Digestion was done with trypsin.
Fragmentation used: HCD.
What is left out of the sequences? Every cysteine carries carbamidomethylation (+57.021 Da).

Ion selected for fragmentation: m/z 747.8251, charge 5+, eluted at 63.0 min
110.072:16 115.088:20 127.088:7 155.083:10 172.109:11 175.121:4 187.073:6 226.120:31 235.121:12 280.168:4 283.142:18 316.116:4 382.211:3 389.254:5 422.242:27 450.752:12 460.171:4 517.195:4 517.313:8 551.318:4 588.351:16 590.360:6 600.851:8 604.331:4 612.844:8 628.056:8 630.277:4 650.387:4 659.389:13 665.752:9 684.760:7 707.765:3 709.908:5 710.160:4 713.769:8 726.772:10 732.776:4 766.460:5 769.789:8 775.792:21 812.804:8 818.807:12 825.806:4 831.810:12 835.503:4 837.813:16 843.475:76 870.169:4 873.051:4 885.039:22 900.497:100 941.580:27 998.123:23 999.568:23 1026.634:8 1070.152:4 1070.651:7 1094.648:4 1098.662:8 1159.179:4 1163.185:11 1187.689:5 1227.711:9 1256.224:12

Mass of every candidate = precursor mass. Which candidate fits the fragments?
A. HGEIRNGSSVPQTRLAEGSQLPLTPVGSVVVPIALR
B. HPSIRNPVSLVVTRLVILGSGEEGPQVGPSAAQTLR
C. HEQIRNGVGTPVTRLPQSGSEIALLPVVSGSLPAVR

Chosen: B (HPSIRNPVSLVVTRLVILGSGEEGPQVGPSAAQTLR). Number of matched b and y ions: 1 for A, 35 for B and 1 for C.

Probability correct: 99%
What each peak is:
110.072,immonium H
127.088,internal GP-CO
155.083,internal GP
175.121,y1
187.073,internal GE
226.120,internal PQ
235.121,b2
283.142,internal GPQ
316.116,internal GEE
382.211,internal GPQV
389.254,y3
422.242,y8^2+
450.752,y9^2+
517.313,y4
551.318,b10^2+
588.351,y5
590.360,b16^3+
600.851,b11^2+
604.331,y12-NH3^2+
612.844,y12^2+
628.056,b17^3+
650.387,b12^2+
659.389,y6
665.752,b18^3+
684.760,b19^3+
713.769,b20^3+
732.776,b21^3+
775.792,b22^3+
818.807,b23^3+
835.503,b15^2+
837.813,b24^3+
843.475,y8
870.169,b25^3+
885.039,b16^2+
900.497,y9
941.580,b17^2+
998.123,b18^2+
999.568,y10
1026.634,b19^2+
1070.152,b20^2+
1070.651,b20^2+ iso1
1098.662,b21^2+
1163.185,b22^2+
1227.711,b23^2+
1256.224,b24^2+